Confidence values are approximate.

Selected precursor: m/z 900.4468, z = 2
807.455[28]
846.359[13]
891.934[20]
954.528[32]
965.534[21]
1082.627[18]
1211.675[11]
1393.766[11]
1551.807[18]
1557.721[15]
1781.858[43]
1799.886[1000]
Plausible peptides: {"WGTDEEKFITIFGTR": "tentative"}
Measured neutral mass: 1798.879 Da
Matched peaks: b7 at 846.359; p-NH3 2+ at 891.934; y8 at 954.528; y9 at 1082.627; y10 at 1211.675; p at 1799.886

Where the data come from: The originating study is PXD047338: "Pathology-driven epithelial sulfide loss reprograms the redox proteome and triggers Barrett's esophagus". Sample source (organism): Homo sapiens. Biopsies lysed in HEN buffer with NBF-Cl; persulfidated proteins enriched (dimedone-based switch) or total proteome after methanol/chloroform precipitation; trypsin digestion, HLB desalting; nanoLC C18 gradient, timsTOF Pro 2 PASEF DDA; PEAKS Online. Recorded for this sample: material: esophageal biopsy. Peptides were generated by digestion with trypsin. Acquisition was done on timsTOF Pro 2.